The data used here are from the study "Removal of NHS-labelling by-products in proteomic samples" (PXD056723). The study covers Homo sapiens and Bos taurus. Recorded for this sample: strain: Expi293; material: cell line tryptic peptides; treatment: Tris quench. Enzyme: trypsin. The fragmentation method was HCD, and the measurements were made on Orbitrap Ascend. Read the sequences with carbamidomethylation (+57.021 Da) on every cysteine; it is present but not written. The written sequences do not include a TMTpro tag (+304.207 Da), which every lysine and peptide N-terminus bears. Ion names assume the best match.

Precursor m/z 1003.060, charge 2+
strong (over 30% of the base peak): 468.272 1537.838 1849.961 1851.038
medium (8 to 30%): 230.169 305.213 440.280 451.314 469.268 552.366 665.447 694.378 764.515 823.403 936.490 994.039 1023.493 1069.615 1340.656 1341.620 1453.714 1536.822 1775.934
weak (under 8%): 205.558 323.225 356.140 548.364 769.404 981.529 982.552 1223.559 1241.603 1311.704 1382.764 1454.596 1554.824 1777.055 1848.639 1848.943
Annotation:
451.314,y1 +K
552.366,y2 +T
665.447,y3 +L
764.515,y4 +V
1069.615,y7 +SSM
1537.838,y11
468.272,b1 +Y
694.378,b3 +PE
823.403,b4 +E
936.490,b5 +I
1241.603,b8 +SSM
1340.656,b9 +V
1554.824,b11 +LT
1536.822,b11-H2O
440.280,a1
994.039,precursor-H2O^2
356.140,internal-PEE
305.213,whole tag
Candidate peptides:
#1 YPEEISSMVLTK, probability 90%
PTMs: only the fixed ones | Molecular formula: C78[13C]14H151N15[15N]4O27S | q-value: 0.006 | Termini: one end was not made by the enzyme | Stretches of unproven order: P2-E3, S6-M8